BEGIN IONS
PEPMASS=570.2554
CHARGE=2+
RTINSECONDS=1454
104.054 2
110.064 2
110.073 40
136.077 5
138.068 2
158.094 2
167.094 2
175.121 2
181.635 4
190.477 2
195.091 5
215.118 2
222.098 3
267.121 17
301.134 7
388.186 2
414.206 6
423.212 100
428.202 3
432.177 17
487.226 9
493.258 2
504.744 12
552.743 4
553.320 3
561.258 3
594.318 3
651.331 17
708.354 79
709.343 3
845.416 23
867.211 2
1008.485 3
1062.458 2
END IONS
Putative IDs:
1. MYHGGTNFGR 99%
Modified residues: none
Chemical formula: C49H70N16O14S
Precursor error: -1.4 ppm
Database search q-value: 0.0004
Residues the ladder does not order: G5-T6, N7-G9
Interpreted peaks: 175.121 is y1 +R, 493.258 is y4 +NFG, 651.331 is y6 +GT, 708.354 is y7 +G, 845.416 is y8 +H, 423.212 is y8 2+, 1008.485 is y9 +Y, 504.744 is y9 2+, 432.177 is b3 +MYH, 158.094 is y1-NH3, 215.118 is y2-NH3, 414.206 is y8-H2O 2+, 267.121 is a2, 561.258 is prec-H2O 2+, 167.094 is HG-CO internal, 195.091 is HG internal, 301.134 is YH internal, 104.054 is immonium M, 110.073 is immonium H, 136.077 is immonium Y

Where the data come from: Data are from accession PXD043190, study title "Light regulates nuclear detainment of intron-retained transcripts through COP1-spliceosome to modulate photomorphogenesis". Organism: Arabidopsis thaliana. Experimental condition: genotype: DCS1 overexpression (YFP tag); treatment: immunoprecipitation bait DCS1 (YFP tag). Peptides were produced with trypsin as the protease. Instrument: Orbitrap Fusion, HCD.